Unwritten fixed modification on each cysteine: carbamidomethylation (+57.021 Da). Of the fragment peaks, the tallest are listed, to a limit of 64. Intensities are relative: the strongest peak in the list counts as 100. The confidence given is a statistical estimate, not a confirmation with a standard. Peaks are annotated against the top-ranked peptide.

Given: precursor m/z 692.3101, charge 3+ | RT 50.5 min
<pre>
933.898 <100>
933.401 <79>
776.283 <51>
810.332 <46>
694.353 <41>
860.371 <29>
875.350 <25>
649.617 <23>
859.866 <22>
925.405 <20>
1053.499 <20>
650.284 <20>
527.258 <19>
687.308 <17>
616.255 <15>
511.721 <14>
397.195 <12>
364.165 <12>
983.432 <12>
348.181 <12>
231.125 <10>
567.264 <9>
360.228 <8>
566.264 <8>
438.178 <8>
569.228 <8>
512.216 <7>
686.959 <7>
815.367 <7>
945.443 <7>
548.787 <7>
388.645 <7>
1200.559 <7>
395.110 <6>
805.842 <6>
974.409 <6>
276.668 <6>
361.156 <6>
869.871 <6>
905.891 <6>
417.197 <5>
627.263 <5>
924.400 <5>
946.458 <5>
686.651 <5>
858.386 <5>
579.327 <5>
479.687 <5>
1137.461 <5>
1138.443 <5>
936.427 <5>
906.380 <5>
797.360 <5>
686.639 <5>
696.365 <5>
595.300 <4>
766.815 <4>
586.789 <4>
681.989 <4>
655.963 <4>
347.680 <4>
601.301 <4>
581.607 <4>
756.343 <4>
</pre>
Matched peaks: 364.165 = y3, 616.255 = y5, 776.283 = y6, 388.645 = y6²⁺, 875.350 = y7, 438.178 = y7²⁺, 511.721 = y8²⁺, 1137.461 = y9, 569.228 = y9²⁺, 869.871 = y14²⁺, 579.327 = b5, 694.353 = b6, 347.680 = b6²⁺, 1053.499 = b9, 527.258 = b9²⁺, 1200.559 = b10, 686.639 = p-NH3³⁺
Shortlist:
- KHAELDPFDFVCDHCGK 99%
Modifications: only the fixed ones
Molecular formula: C90H131N25O28S2
Calculated mass: 2073.9037 Da
Share of listed intensity explained: 30%
Measured neutral mass: 2073.908 Da

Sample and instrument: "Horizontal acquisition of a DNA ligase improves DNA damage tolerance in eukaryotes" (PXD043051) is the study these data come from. Sample source (organism): Adineta vaga. Recorded for this sample: material: whole animal soluble protein extract. The protease used was trypsin. These spectra were measured on timsTOF Pro.